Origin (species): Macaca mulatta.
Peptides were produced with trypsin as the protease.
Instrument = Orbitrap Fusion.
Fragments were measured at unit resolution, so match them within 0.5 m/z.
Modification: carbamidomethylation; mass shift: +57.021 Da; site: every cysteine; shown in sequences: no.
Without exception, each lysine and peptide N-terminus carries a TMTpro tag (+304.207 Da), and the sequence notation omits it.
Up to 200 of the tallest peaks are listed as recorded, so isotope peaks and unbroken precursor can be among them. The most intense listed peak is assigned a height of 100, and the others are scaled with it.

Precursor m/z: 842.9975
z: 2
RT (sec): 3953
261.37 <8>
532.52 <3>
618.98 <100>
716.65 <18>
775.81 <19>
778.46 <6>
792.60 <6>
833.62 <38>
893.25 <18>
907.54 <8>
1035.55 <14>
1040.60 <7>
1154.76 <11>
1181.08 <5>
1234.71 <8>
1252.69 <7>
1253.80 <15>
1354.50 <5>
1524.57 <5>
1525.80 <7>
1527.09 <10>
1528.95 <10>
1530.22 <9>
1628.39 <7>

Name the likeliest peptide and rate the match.
QVLFDQQAK, probability 99%

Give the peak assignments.
532.52 = b2; 778.46 = y4; 792.60 = b4; 833.62 = precursor-H2O^2; 907.54 = b5; 1035.55 = b6; 1040.60 = y6; 1252.69 = y8

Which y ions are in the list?
y4, y6 and y8.

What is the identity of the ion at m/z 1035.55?
For m/z 1035.55, the assignment is b6: the first 6 residues (QVLFDQ), charge 1+.

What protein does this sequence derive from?
Lactotransferrin (LTF, F7BYZ5), residues 667 to 675; it is shared, with other genes numbering 1.

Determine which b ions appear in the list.
b2, b4, b5 and b6.